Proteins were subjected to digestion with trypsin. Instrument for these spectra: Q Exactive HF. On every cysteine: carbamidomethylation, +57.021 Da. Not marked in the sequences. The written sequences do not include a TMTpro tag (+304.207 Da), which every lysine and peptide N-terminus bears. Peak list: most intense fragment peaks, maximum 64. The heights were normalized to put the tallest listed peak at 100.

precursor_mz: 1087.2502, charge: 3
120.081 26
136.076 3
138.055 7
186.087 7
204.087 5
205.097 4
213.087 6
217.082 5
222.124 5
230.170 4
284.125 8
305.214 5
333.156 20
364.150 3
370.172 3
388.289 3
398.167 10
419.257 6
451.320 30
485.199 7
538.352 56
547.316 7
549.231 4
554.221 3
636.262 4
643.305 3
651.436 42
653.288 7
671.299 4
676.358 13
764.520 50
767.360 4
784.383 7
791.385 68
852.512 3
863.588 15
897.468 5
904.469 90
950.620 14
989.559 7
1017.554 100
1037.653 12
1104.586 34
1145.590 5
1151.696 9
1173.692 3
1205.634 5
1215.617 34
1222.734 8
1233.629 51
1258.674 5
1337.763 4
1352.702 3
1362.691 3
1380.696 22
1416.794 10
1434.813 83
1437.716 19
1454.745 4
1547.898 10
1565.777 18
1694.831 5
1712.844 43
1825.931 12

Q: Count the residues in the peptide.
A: Length: 24 residues.

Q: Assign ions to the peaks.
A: 120.081: immonium F, 186.087: int GQ, 205.097: int FG, 213.087: int PD, 217.082: int SE, 284.125: int PDA, 305.214: whole tag, 333.156: int FGQ, 364.150: int SEF, 398.167: int PDAN, 419.257: b1, 451.320: y1, 485.199: int PDANS, 538.352: y2, 547.316: b2, 651.436: y3, 676.358: b3, 764.520: y4, 791.385: b4, 863.588: y5, 904.469: b5, 950.620: y6, 989.559: a6, 1017.554: b6, 1037.653: y7, 1104.586: b7, 1151.696: y8, 1205.634: a8, 1215.617: b8-H2O, 1222.734: y9, 1233.629: b8, 1337.763: y10, 1352.702: a9, 1362.691: b9-H2O, 1380.696: b9, 1416.794: y11-H2O, 1434.813: y11, 1437.716: b10, 1547.898: y12, 1565.777: b11, 1694.831: b12-H2O, 1712.844: b12, 1825.931: b13

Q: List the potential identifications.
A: NQEDLLSEFGQFLPDANSSVLLSK
Assignment confidence: 0.99
Competing matches: none in contention

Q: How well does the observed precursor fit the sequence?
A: The m/z should be 1087.2496 in theory, so the error is +0.6 ppm.